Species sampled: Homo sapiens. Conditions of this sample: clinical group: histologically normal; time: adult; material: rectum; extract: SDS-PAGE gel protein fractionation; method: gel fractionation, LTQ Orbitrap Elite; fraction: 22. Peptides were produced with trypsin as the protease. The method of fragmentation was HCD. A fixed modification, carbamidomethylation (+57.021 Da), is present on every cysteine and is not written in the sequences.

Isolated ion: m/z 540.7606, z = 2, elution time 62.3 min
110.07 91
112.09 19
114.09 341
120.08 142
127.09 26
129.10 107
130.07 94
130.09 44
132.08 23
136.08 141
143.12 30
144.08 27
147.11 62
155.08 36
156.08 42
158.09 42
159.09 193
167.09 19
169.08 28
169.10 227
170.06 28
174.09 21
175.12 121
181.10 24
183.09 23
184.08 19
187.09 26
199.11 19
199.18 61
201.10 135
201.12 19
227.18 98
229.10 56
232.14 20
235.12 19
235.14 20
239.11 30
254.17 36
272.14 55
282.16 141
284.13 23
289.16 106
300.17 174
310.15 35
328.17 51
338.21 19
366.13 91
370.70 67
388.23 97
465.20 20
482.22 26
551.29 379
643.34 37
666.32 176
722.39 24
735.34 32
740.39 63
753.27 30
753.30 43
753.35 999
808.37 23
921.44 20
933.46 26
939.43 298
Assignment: (+42.01)-VWSDYVGGR
Confidence: near certain, 99%
Close rivals: -
Elemental formula: C49H69N13O15
Theoretical neutral mass: 1079.5036 Da
Explained intensity: 61%
Bonds covered: 8 of 8
Source protein: Zymogen granule membrane protein 16 (ZG16, O60844)
Position in protein: 71-79
Protein's organism: Homo sapiens
Order taken from the database: none
Interpreted peaks:
112.09	imm(R-NH3)
114.09	a1
136.08	imm(Y)
158.09	y1-NH3
159.09	imm(W)
175.12	y1
232.14	y2
272.14	y3-NH3
289.16	y3
300.17	a2
310.15	b2-H2O
328.17	b2
366.13	int. SDY
388.23	y4
465.20	int. SDYV
551.29	y5
666.32	y6
735.34	y7-H2O
753.35	y7
939.43	y8